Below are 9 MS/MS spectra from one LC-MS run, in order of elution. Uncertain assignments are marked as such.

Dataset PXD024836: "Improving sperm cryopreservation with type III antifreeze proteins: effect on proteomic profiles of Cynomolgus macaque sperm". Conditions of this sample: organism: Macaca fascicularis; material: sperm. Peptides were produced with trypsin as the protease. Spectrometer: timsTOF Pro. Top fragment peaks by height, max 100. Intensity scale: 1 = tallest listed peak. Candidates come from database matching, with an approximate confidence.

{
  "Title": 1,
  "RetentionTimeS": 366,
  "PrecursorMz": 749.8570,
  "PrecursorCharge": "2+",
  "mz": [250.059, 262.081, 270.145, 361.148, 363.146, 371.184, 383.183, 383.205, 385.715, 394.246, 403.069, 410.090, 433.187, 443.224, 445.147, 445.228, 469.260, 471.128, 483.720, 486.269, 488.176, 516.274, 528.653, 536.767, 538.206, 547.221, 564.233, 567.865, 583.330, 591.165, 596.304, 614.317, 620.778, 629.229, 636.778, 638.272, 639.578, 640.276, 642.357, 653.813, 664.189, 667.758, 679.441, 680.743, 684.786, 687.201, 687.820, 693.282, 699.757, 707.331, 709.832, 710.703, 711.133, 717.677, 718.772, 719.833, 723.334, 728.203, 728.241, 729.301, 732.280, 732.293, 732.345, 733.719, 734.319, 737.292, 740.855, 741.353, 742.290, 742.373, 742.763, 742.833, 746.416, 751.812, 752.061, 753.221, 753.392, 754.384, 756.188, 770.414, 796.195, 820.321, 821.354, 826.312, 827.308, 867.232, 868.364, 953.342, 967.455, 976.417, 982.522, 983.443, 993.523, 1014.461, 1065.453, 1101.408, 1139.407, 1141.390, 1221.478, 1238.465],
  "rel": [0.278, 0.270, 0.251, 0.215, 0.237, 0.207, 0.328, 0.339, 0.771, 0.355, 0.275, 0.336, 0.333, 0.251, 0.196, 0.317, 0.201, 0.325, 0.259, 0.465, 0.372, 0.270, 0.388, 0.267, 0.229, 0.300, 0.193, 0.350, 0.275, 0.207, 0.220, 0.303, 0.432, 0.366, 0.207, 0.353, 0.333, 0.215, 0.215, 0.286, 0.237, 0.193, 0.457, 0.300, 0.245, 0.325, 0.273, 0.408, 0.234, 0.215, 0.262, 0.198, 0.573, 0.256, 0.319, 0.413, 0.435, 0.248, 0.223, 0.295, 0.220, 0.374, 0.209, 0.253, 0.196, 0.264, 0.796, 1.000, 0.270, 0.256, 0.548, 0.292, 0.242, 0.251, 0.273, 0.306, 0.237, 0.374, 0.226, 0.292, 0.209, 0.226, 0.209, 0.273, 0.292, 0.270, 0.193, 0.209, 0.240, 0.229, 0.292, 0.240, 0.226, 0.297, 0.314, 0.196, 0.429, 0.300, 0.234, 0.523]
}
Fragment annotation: no ion series assigned
Top candidate: unidentified
Precursor neutral mass: 1497.699 Da

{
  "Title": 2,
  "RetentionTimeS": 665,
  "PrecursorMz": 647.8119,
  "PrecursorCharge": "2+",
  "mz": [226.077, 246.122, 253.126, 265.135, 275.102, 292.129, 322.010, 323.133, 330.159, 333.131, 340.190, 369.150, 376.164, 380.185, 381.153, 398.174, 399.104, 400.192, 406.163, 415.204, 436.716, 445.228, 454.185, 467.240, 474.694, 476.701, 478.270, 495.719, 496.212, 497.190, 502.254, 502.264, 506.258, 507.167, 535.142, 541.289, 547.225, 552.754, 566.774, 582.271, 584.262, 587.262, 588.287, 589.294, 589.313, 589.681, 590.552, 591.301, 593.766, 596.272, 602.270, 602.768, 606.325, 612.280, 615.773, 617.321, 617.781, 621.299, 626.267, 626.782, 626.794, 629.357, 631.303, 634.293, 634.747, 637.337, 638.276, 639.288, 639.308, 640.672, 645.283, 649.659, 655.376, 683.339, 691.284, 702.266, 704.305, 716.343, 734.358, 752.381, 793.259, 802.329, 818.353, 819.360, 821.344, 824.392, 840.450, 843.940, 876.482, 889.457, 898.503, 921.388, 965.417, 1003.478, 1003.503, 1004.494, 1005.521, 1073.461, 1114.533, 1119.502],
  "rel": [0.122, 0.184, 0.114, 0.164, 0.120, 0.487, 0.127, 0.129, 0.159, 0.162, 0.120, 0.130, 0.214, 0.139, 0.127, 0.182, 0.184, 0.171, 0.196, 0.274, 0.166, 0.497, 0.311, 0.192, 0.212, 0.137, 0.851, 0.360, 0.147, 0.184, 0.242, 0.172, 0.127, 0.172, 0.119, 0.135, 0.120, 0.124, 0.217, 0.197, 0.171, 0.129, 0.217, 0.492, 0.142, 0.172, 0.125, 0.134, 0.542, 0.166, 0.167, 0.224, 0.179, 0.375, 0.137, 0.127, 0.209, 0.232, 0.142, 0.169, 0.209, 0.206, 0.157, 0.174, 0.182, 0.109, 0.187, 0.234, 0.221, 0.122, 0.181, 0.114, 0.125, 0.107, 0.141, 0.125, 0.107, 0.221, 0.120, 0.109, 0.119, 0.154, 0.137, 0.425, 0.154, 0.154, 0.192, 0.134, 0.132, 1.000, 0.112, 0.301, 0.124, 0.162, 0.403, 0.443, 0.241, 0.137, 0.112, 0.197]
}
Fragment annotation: y2 = 253.13, b2-NH3 = 275.10, b2 = 292.13, b3 = 406.16, y7-NH3(2+) = 436.72, y7(2+) = 445.23, y4 = 478.27, y8(2+) = 502.26, y5-NH3 = 589.31, y5 = 606.33, prec-NH3(2+) = 639.31, y7 = 889.46, y8 = 1003.50, y9-NH3 = 1114.53
Top candidate: YQNPWQPKPH
Estimated confidence: 99%
Monoisotopic mass: 1293.6255 Da
Precursor neutral mass: 1293.609 Da
Cleavage: one end was not made by the enzyme

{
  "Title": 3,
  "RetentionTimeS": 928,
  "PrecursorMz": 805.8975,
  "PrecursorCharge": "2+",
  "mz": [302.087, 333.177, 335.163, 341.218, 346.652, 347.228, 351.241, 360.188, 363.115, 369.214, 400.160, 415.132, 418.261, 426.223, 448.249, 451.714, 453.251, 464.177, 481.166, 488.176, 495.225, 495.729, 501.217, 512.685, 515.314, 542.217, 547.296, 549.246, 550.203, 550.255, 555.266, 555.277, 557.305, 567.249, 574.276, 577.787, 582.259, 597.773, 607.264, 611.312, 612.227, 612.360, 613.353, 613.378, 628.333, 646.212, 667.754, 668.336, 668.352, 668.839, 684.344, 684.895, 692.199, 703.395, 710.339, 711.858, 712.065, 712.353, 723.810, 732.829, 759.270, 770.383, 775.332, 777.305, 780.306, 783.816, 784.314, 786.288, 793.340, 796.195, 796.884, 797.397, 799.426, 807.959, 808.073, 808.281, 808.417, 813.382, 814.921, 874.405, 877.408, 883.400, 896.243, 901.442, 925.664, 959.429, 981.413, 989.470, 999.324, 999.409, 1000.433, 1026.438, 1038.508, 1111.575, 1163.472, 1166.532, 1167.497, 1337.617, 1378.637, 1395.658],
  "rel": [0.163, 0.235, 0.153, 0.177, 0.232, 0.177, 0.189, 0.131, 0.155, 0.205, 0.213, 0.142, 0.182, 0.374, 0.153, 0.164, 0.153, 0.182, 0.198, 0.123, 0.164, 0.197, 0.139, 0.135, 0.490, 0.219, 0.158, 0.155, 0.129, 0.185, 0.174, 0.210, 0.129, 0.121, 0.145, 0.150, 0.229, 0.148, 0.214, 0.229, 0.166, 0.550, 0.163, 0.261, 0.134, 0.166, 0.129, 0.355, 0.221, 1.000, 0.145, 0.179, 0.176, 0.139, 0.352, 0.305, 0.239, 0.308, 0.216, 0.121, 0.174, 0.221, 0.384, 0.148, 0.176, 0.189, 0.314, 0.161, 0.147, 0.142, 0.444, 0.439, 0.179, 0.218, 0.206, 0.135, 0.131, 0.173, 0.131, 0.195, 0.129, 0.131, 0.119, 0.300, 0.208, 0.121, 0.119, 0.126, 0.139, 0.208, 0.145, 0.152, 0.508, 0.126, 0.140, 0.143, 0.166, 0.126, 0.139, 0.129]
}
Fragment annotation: y3 = 347.23, y4 = 418.26, y5 = 515.31, internal PSLHD = 550.26, b6-H2O = 555.28, y12-NH3(2+) = 611.31, y6 = 612.36, y13(2+) = 668.34, b7 = 710.34, y14(2+) = 711.86, prec-H2O(2+) = 796.88, y9 = 901.44, b10-H2O = 981.41, y10 = 1038.51
Top candidate: STSPSLHDSSPPALSK
Estimated confidence: 99%
Monoisotopic mass: 1609.7948 Da
Precursor neutral mass: 1609.780 Da
Cleavage: one end was not made by the enzyme

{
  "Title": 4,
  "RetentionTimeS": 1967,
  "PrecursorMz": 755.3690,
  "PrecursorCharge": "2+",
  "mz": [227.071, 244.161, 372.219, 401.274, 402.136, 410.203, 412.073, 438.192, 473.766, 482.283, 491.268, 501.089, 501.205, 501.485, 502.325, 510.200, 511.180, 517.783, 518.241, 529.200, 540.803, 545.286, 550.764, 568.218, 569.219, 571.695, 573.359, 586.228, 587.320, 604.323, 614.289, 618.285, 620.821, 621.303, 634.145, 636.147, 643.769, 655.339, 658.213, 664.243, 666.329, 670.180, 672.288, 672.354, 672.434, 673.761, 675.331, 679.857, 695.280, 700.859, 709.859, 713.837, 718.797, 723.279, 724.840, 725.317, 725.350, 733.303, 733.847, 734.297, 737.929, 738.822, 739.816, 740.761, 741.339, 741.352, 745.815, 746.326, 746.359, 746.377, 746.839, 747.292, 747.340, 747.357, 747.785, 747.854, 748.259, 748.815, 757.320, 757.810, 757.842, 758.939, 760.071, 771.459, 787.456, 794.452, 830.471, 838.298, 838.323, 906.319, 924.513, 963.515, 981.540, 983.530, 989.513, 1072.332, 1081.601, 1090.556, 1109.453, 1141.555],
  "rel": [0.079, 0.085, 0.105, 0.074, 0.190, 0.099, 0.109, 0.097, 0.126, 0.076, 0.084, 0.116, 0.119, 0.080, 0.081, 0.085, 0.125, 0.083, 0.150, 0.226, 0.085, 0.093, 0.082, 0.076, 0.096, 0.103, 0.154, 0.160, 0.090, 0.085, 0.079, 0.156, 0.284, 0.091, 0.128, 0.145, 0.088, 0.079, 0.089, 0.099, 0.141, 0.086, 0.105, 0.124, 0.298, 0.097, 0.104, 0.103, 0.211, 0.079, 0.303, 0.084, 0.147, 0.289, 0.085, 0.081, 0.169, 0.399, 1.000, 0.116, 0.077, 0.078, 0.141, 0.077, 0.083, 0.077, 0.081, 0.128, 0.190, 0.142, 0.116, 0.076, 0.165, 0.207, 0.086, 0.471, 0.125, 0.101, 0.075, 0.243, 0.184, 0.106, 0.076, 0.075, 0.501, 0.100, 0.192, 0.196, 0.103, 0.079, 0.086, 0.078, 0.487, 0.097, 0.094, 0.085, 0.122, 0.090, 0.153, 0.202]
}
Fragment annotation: y3 = 401.27, y9(2+) = 491.27, a5 = 501.21, y4 = 502.33, b5-H2O = 511.18, b5 = 529.20, y10(2+) = 540.80, b6-H2O = 568.22, y5 = 573.36, b6 = 586.23, y11(2+) = 620.82, y6 = 672.43, a7 = 695.28, b7 = 723.28, prec-H2O(2+) = 746.38, y7 = 787.46, b8 = 838.32, y8 = 924.51, y9-H2O = 963.52, y9 = 981.54, b11 = 1109.45
Top candidate: AT[-18.0106]DC[+57.0215]VGHDVATLLR
Estimated confidence: 55%
Lower-ranked matches: ATD[-18.0106]C[+57.0215]VGHDVATLLR [35%]
Precursor neutral mass: 1508.723 Da

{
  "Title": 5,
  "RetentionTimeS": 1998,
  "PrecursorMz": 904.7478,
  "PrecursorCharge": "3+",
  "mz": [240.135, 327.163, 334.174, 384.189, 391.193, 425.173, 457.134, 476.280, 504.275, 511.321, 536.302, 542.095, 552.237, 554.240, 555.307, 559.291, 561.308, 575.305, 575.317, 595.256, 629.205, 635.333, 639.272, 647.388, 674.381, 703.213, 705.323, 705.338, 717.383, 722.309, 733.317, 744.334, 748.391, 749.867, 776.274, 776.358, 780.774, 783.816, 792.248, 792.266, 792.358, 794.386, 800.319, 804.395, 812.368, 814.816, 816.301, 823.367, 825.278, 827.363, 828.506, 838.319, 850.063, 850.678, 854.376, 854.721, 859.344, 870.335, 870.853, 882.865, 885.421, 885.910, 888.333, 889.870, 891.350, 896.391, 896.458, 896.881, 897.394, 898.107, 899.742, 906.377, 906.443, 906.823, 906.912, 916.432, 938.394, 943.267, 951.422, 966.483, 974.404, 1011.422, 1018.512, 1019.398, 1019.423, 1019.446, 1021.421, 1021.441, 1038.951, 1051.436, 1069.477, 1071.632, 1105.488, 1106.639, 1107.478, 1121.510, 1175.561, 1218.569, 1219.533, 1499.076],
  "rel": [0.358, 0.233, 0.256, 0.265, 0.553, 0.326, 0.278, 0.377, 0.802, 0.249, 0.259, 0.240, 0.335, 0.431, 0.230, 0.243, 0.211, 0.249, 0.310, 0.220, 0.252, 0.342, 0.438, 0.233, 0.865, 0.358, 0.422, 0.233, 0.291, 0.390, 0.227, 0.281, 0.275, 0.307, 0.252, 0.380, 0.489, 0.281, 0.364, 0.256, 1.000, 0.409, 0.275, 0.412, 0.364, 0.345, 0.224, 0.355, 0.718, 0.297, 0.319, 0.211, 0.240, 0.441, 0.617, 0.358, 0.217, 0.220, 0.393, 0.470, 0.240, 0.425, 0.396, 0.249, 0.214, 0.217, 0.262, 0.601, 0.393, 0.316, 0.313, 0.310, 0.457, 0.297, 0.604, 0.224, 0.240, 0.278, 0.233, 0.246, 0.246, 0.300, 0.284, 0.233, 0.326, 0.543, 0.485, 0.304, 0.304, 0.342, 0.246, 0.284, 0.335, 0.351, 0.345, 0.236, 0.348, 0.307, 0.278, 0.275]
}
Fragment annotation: no ion series assigned
Top candidate: unidentified
Precursor neutral mass: 2711.222 Da

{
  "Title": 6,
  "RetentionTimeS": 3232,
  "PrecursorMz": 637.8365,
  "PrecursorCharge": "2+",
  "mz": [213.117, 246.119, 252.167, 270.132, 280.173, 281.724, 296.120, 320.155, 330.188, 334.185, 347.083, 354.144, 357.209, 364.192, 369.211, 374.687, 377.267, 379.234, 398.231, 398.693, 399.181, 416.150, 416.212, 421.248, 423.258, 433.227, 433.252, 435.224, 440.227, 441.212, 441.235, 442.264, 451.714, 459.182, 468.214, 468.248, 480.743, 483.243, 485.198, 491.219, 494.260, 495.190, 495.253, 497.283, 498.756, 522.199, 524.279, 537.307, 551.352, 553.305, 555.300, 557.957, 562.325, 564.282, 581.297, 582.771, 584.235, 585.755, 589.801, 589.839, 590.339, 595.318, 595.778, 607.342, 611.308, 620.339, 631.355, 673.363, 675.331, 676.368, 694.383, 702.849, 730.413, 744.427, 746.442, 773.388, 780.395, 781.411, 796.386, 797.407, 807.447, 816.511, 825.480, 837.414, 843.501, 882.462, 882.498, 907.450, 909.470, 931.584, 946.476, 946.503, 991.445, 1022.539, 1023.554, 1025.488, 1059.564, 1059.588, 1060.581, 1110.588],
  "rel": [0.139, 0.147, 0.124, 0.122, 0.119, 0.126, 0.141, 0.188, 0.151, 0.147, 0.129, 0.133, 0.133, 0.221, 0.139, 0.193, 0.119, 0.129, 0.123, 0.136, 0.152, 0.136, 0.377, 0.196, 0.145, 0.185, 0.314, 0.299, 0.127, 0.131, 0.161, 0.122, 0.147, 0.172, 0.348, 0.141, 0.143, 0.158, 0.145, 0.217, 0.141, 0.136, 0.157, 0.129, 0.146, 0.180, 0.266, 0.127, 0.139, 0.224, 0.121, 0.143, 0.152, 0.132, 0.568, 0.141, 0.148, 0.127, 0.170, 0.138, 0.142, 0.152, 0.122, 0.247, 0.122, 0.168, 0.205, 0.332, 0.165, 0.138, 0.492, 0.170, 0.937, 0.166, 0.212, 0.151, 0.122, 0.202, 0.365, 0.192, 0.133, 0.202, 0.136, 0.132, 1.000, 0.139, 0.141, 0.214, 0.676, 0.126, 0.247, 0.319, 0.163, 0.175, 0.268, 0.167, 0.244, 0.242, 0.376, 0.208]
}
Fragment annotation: b8(2+) = 398.69, b4-NH3 = 399.18, b4 = 416.21, b11(2+) = 555.30, y6 = 673.36, b8 = 796.39, b9 = 909.47, y9 = 946.50, b10 = 1022.54, y10 = 1059.59
Top candidate: TNLSSVHGILSF
Estimated confidence: 65%
Lower-ranked matches: none of these [35%]
Precursor neutral mass: 1273.658 Da

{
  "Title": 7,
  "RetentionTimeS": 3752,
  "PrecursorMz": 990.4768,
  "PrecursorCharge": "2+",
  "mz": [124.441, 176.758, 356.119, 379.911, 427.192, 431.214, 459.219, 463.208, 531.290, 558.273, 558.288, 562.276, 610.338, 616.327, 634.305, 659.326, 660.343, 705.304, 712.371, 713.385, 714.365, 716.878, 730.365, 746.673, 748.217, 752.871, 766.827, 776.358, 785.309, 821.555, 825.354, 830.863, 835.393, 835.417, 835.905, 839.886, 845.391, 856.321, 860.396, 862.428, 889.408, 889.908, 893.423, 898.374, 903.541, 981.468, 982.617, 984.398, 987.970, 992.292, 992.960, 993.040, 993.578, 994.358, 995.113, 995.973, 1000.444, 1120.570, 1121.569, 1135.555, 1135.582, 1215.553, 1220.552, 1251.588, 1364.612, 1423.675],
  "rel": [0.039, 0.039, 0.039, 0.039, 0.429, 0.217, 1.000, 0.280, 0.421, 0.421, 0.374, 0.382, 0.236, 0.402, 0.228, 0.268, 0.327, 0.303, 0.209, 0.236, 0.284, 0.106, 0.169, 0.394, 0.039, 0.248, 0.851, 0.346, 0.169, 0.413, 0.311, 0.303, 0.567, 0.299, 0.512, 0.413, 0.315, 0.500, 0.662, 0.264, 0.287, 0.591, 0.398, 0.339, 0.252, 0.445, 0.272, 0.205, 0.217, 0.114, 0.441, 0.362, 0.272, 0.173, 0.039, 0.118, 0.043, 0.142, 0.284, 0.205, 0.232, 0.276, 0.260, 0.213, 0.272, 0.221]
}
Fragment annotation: b4 = 459.22, b5 = 558.29, y6 = 616.33, b6 = 659.33, b7-H2O = 712.37, b7 = 730.37, y14-NH3(2+) = 752.87, b14-NH3(2+) = 766.83, b15-NH3(2+) = 830.86, b8 = 845.39, y8 = 860.40, prec-H2O(2+) = 981.47, b10 = 1120.57, y10 = 1135.58, b12 = 1364.61
Top candidate: PVDFVTADKFDENAQVGK
Estimated confidence: 40%
Lower-ranked matches: none of these [60%]
Precursor neutral mass: 1978.939 Da

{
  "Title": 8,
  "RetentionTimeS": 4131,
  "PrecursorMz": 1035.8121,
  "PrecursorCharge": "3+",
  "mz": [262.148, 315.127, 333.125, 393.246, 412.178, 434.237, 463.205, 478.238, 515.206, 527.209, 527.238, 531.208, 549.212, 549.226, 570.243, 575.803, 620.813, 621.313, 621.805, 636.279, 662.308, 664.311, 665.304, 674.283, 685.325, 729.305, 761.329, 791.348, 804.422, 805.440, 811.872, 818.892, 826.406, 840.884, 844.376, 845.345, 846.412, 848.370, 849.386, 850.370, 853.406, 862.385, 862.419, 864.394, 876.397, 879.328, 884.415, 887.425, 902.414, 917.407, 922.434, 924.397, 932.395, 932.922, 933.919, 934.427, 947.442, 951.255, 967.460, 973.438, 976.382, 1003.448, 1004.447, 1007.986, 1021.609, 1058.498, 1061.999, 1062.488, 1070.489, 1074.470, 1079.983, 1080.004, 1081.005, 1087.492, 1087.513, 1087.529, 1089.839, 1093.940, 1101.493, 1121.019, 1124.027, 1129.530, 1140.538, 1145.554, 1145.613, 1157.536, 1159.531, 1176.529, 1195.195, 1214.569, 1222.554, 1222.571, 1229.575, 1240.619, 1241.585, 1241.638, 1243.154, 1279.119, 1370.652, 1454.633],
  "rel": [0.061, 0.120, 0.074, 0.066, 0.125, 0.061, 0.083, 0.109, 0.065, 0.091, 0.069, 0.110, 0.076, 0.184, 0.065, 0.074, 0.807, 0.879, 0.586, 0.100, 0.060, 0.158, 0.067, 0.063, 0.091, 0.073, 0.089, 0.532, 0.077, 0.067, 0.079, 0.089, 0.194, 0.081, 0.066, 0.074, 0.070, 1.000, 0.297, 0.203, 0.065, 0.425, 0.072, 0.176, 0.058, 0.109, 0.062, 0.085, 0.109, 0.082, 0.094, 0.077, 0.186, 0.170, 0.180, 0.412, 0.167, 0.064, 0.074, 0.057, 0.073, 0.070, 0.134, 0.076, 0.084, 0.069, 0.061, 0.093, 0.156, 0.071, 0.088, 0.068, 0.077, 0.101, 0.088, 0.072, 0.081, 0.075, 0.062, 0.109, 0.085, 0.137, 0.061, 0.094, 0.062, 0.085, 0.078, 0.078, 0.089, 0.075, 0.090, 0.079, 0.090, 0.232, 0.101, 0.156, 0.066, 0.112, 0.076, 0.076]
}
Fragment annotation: b3 = 315.13, internal PPVV = 393.25, internal PANE = 412.18, b5-H2O = 531.21, b5 = 549.23, y11(2+) = 620.81, y11(2+) iso1 = 621.31, b6 = 662.31, y12(2+) = 685.33, b7 = 791.35, y15(2+) = 826.41, b8-H2O = 844.38, b8-NH3 = 845.35, y7 = 848.37, b8 = 862.39, y8 = 947.44, b11-NH3 = 1074.47, y22(2+) = 1157.54, y11 = 1240.62
Top candidate: DAQSFLEAAGTTNFPANEPPVVPDESC[+57.0215]LK as its M+1 isotope
Estimated confidence: 45%
Lower-ranked matches: DAQSFLEAAGTTN[+0.9840]FPANEPPVVPDESC[+57.0215]LK [40%]; none of these [15%]
Precursor neutral mass: 3104.414 Da (M+1 peak)

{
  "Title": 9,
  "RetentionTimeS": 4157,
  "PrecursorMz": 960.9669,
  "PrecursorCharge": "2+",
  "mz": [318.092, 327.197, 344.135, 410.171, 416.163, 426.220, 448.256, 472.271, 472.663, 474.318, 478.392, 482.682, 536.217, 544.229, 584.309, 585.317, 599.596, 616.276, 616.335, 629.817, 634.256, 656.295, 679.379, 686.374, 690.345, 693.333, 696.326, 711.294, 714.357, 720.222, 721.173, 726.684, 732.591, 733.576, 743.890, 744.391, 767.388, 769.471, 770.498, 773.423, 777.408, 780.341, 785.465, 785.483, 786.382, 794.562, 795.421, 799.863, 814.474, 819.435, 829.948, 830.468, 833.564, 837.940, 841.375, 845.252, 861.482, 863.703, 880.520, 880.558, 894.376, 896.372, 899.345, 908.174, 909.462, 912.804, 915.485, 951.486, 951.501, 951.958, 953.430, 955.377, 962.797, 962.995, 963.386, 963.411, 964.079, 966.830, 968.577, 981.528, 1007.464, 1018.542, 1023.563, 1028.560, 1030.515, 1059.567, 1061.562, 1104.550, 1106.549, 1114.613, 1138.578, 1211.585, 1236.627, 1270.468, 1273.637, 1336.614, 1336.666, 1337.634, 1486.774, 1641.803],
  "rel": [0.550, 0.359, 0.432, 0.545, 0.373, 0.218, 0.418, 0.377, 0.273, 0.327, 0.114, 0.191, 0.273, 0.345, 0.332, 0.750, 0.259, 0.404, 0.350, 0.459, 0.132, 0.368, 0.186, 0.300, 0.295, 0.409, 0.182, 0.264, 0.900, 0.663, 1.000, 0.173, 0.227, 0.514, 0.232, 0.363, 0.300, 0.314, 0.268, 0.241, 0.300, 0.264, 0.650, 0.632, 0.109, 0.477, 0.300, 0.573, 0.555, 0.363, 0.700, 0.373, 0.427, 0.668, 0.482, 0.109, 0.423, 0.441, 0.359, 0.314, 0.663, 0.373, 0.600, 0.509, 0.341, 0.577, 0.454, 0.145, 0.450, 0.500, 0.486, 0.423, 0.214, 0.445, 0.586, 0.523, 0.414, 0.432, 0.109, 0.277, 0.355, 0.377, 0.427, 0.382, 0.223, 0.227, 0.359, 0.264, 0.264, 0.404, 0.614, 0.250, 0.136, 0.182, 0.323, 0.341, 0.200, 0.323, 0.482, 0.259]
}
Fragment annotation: y4 = 536.22, b5 = 585.32, b6 = 714.36, y6 = 780.34, y7 = 894.38, prec-H2O(2+) = 951.96, y8 = 1007.46, y11 = 1336.61
Top candidate: KIDDIETVINMLC[+57.0215]NSR
Estimated confidence: 75%
Lower-ranked matches: none of these [25%]
Precursor neutral mass: 1919.919 Da